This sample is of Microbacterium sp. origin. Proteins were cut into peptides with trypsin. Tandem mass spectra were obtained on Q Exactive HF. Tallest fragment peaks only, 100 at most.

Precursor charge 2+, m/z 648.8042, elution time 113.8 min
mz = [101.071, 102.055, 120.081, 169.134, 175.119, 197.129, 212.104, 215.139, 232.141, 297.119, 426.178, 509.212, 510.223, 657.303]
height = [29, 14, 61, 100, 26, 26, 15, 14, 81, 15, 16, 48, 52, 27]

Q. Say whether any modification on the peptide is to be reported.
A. Yes. The peptide carries the following: cyclisation to pyroglutamate on the N-terminus.

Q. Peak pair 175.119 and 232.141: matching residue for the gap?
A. The difference is 57.022, which corresponds to glycine (G), residue mass 57.021.

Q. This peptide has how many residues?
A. A total of 10 residues.

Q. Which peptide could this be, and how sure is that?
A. {"[Gln->pyro-Glu]-QWQTLFYDGR": 0.99}

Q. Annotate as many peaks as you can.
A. 101.071 [immonium Q] | 120.081 [immonium F] | 175.119 [y1] | 197.129 [int TL-18] | 215.139 [int TL] | 232.141 [y2] | 426.178 [b3] | 509.212 [b4-18] | 657.303 [y5]

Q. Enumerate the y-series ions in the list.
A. y1, y2 and y5.